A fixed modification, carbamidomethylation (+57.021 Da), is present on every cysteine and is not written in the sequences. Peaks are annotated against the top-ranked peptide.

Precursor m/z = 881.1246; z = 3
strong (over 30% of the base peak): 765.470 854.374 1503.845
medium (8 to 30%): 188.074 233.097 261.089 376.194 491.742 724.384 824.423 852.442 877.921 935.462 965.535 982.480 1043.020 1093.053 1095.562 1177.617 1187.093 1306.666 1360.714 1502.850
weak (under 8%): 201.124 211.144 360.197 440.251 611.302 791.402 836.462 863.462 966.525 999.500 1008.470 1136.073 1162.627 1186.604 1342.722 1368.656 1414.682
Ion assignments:
376.194 y4
854.374 y8
982.480 y9
491.742 y9++
1095.562 y10
1368.656 y12
935.462 y17++
999.500 y18++
1043.020 y19++
1136.073 y21++
1186.604 y22++
791.402 y22+++
824.423 y23+++
1360.714 b14
440.251 b5-H2O
1342.722 b14-H2O
201.124 internal-VT
Likeliest peptide: LGVTSVSKDSVSLSWLKPEHDGGSR, 0.90
Elemental formula: C114H185N33O39
Calculated mass: 2640.3507 Da
Organism: Mus musculus
Neutral mass: 2640.352 Da
Residues the ladder does not order: L1-G2, S5-V6, D9-L13, P18-D21, G22-R25

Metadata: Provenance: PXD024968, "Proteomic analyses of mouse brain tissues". The sample comes from Mus musculus. Digestion of the proteins employed trypsin. Note that the data were acquired on Q Exactive HF with HCD fragmentation.